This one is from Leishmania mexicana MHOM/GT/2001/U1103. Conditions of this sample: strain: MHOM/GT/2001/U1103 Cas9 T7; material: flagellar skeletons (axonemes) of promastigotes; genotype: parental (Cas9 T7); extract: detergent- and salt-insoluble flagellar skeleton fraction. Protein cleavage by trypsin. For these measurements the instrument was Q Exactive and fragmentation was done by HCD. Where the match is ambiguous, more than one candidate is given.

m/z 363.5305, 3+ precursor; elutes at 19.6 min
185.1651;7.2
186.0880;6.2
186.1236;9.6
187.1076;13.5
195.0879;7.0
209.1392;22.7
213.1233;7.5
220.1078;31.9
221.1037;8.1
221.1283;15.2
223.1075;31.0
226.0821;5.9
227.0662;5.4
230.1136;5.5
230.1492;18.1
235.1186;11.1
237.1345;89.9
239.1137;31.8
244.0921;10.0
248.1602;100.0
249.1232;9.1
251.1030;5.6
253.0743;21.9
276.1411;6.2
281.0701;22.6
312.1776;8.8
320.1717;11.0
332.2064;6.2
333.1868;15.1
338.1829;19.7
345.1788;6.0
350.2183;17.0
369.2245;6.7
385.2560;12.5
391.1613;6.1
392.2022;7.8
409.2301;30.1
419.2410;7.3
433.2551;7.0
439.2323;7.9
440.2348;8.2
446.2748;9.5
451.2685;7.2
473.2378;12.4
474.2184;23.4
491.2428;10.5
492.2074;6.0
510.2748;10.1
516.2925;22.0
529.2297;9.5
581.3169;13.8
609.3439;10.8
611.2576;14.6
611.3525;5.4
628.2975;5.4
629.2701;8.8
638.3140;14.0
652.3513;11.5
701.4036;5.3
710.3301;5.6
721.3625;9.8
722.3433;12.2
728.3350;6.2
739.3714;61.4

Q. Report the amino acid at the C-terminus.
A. K (lysine).

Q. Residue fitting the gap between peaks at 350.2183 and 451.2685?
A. Subtraction gives 101.0502, which matches the residue mass of threonine (T) (101.0477).

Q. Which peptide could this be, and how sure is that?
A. IVHTFQDTK 98%

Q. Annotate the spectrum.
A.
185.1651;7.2 a2
186.0880;6.2 none
186.1236;9.6 none
187.1076;13.5 none
195.0879;7.0 none
209.1392;22.7 none
213.1233;7.5 none
220.1078;31.9 none
221.1037;8.1 none
221.1283;15.2 none
223.1075;31.0 none
226.0821;5.9 none
227.0662;5.4 none
230.1136;5.5 none
230.1492;18.1 y2-H2O
235.1186;11.1 none
237.1345;89.9 none
239.1137;31.8 none
244.0921;10.0 none
248.1602;100.0 y2
249.1232;9.1 none
251.1030;5.6 none
253.0743;21.9 none
276.1411;6.2 none
281.0701;22.6 none
312.1776;8.8 none
320.1717;11.0 int. VHT-H2O
332.2064;6.2 b3-H2O
333.1868;15.1 none
338.1829;19.7 int. VHT
345.1788;6.0 y3-H2O
350.2183;17.0 b3
369.2245;6.7 none
385.2560;12.5 none
391.1613;6.1 int. FQD
392.2022;7.8 none
409.2301;30.1 none
419.2410;7.3 none
433.2551;7.0 b4-H2O
439.2323;7.9 none
440.2348;8.2 none
446.2748;9.5 none
451.2685;7.2 b4
473.2378;12.4 y4-H2O
474.2184;23.4 y4-NH3
491.2428;10.5 y4
492.2074;6.0 int. TFQD
510.2748;10.1 none
516.2925;22.0 none
529.2297;9.5 none
581.3169;13.8 none
609.3439;10.8 none
611.2576;14.6 none
611.3525;5.4 none
628.2975;5.4 none
629.2701;8.8 none
638.3140;14.0 y5
652.3513;11.5 none
701.4036;5.3 none
710.3301;5.6 none
721.3625;9.8 y6-H2O
722.3433;12.2 y6-NH3
728.3350;6.2 none
739.3714;61.4 y6
Probably co-isolated: YSVSAATPHR/3 at m/z 363.52, with b2 251.10, y2 312.18, y3 409.23, y4 510.27, y5 581.32, y6 652.35